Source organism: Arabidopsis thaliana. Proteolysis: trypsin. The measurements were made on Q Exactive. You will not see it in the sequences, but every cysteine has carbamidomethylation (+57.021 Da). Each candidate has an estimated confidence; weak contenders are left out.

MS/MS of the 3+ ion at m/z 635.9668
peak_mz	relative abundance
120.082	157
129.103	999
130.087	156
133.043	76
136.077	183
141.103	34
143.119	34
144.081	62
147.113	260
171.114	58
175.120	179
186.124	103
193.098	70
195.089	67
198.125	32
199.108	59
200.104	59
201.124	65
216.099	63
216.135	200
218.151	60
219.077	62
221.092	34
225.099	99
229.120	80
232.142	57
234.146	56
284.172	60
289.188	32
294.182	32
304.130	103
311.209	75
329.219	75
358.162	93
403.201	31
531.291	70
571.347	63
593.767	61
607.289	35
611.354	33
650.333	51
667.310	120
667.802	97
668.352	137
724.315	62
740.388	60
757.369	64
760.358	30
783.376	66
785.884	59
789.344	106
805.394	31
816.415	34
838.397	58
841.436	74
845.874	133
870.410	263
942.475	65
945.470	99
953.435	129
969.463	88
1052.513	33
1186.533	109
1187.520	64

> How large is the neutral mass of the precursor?
The m/z less the proton mass (1.00728), all multiplied by 3, is 1904.879 Da.

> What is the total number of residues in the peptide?
17 residues.

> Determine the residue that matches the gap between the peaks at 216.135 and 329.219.
The two peaks differ by 113.084; this matches leucine or isoleucine (L/I), residue mass 113.084.

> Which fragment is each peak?
120.082,immonium F
129.103,y1-H2O
130.087,y1-NH3
133.043,immonium C(cam)
147.113,y1
198.125,b2-H2O
199.108,b2-NH3
201.124,y2-NH3
216.135,b2
218.151,y2
289.188,y3
311.209,b3-H2O
329.219,b3
358.162,internal LDE
531.291,y5
593.767,y11^2
667.310,y12^2
668.352,y6
760.358,b7-NH3
783.376,y7
789.344,y14^2
845.874,y15^2
870.410,y8
1186.533,y11

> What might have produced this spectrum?
- SKLDEFGCVSDHNQAAK (confidence 99%)

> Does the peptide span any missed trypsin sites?
Total missed: 1 (after K2).

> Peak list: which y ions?
y1, y2, y3, y5, y6, y7, y8, y11, y12, y14 and y15.